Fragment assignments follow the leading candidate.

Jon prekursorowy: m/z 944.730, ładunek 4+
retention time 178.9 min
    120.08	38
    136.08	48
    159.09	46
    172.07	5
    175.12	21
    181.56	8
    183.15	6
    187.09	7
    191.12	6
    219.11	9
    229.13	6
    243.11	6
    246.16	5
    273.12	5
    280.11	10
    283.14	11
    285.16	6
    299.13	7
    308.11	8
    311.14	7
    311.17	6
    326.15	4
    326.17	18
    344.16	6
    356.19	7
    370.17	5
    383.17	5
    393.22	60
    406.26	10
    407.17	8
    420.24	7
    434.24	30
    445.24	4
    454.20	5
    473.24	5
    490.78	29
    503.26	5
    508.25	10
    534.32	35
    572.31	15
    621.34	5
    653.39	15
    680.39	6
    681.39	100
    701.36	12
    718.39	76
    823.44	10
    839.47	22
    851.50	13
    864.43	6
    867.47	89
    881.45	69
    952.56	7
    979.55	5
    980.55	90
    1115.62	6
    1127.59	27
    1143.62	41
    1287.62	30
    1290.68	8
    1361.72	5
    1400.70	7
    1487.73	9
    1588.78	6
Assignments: 120.08 immonium F | 136.08 immonium Y | 159.09 immonium W | 172.07 int GN | 175.12 y1+ | 191.12 int FA-CO | 219.11 int FA | 229.13 y2-NH3+ | 243.11 int AGN | 246.16 y2+ | 273.12 int ASGG | 280.11 int C[Carbamidomethyl]F-CO | 283.14 int YF-CO | 285.16 int GNL | 308.11 int C[Carbamidomethyl]F | 311.14 int YF | 311.17 y5++ | 326.17 int PLD | 356.19 int AGNL | 393.22 y3+ | 406.26 b1+ | 407.17 int C[Carbamidomethyl]FV | 473.24 int PLDF | 508.25 y4+ | 534.32 b2+ | 621.34 y5+ | 653.39 a3+ | 681.39 b3+ | 701.36 y6-NH3+ | 718.39 y6+ | 839.47 a4+ | 864.43 y7-NH3+ | 867.47 b4+ | 881.45 y7+ | 952.56 a5+ | 980.55 b5+ | 1115.62 a6+ | 1127.59 y9+ | 1143.62 b6+ | 1287.62 y10+ | 1290.68 b7+ | 1361.72 b8+ | 1400.70 y11+ | 1487.73 y12+ | 1588.78 y13+
Plausible peptides:
1. [TMTpro]-TQFWLYFAGNLASGGAAGATSLC[Carbamidomethyl]FVYPLDFAR (prob. 99%)
Elemental formula: C171[13C]7H256N40[15N]2O47S | Monoisotopic mass: 3774.8829 Da | Intensity explained: 85% | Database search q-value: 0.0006 | Protein: ADP/ATP translocase 2 (SLC25A5, P05141) | Taxon: Homo sapiens | Neutral mass: 3774.891 Da | Residues whose order the peaks leave open: G9-A19, F24-V25

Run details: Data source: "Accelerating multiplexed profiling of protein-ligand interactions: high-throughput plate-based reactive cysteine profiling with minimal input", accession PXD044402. The sample originates from Homo sapiens. Recorded for this sample: strain: HEK293T; material: cell lysate; extract: DBIA-labelled cysteine peptides, streptavidin enrichment. Proteins were proteolysed with trypsin. The peptide ions were fragmented by HCD; the mass spectrometer was Orbitrap Eclipse.